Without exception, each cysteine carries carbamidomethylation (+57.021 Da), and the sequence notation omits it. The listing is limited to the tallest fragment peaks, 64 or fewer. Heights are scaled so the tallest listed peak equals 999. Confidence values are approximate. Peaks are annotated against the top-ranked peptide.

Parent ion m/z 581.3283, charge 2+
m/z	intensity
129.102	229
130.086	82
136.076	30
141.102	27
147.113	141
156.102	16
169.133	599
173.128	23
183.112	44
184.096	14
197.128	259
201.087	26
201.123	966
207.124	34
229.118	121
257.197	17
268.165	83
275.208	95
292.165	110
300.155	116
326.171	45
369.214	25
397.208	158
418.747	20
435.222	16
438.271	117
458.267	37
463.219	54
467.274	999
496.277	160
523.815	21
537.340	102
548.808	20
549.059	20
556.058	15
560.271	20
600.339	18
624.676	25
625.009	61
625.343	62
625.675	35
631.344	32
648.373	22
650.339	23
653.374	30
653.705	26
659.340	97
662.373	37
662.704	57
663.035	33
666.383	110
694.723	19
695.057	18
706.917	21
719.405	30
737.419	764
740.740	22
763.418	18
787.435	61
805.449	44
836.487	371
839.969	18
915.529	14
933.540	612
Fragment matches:
y1: 147.11
y2: 275.21
y3: 438.27
y4: 537.34
y5: 666.38
y6: 737.42
y6++: 369.21
y7: 836.49
y7++: 418.75
y8: 933.54
y8++: 467.27
y9++: 523.82
b2: 229.12
b3: 326.17
b5: 496.28
y1-H2O: 129.10
y1-NH3: 130.09
y2-H2O: 257.20
y5-H2O: 648.37
y6-H2O: 719.41
y8-H2O: 915.53
y8-H2O++: 458.27
a2: 201.12
internal-PV-CO: 169.13
internal-PV: 197.13
internal-AE: 201.09
internal-PVA: 268.17
internal-YK: 292.17
internal-VAE: 300.16
internal-PVAE: 397.21
internal-AEVY: 463.22
internal-PVAEVY: 659.34
imm(Y): 136.08
Candidate: DLPVAEVYKK (near certain)
Mods: none; Elemental formula: C54H88N12O16; Mass error: -1.8 ppm; Intensity explained: 88%; Bond coverage: 9 of 9; Neutral mass: 1160.642 Da

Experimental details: Proteins were subjected to digestion with trypsin. Fragmentation: HCD; instrument: Orbitrap Exploris 480.